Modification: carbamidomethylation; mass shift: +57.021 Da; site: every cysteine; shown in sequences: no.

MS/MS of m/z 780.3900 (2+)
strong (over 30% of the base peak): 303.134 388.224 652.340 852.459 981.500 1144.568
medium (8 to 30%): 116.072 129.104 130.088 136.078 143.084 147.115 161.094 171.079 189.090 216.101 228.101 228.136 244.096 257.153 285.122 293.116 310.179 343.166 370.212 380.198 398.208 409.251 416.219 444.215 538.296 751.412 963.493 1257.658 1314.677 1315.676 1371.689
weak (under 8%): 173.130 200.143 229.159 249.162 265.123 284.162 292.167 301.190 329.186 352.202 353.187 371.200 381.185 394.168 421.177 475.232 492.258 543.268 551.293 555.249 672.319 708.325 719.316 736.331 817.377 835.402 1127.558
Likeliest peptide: STGGLYETVNEVYK - 99%
Molecular formula: C69H106N16O25; Precursor error: +8.9 ppm; Protein: Dedicator of cytokinesis protein 8 (DOCK8, Q8NF50); Species: Homo sapiens
Interpreted peaks: 147.115 -> y1, 310.179 -> y2, 409.251 -> y3, 538.296 -> y4, 652.340 -> y5, 751.412 -> y6, 852.459 -> y7, 981.500 -> y8, 1144.568 -> y9, 1257.658 -> y10, 1314.677 -> y11, 1371.689 -> y12, 189.090 -> b2, 303.134 -> b4, 416.219 -> b5, 708.325 -> b7, 129.104 -> y1-18, 130.088 -> y1-17, 292.167 -> y2-18, 963.493 -> y8-18, 171.079 -> b2-18, 228.101 -> b3-18, 285.122 -> b4-18, 398.208 -> b5-18, 161.094 -> a2, 388.224 -> a5, 216.101 -> int(TGG), 228.136 -> int(GGL), 244.096 -> int(NE), 265.123 -> int(YE-28), 293.116 -> int(YE), 329.186 -> int(TGGL), 343.166 -> int(VNE), 394.168 -> int(YET), 444.215 -> int(ETVN), 136.078 -> Y immonium, 1315.676 -> y11 M+1

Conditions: Taxon: Homo sapiens. Fragment ions were generated by HCD.